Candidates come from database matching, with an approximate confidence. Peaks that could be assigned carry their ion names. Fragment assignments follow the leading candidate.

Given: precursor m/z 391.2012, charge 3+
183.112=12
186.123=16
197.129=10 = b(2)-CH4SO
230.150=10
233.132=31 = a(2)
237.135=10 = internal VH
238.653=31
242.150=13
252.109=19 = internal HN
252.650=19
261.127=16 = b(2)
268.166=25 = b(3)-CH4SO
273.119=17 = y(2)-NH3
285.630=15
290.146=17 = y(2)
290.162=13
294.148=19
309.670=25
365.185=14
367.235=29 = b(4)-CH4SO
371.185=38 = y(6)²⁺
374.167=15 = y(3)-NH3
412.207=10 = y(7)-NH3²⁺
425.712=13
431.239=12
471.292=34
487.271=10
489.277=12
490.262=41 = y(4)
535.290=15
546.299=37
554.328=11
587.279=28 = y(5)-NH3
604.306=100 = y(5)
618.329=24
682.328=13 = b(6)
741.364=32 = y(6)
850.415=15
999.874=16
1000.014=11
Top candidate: M(ox)LAVHNVTDR
Probability correct: 99%
Modifications: oxidation on M1
Monoisotopic mass: 1170.5815 Da
Precursor error: +0.2 ppm
Explained intensity: 53%

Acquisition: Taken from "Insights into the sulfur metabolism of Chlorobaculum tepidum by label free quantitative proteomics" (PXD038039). The sample comes from Chlorobaculum tepidum TLS. Sample conditions: material: whole cell lysate; time: 40 hours post incubation. Proteins were proteolysed with trypsin. Fragmentation was carried out by HCD.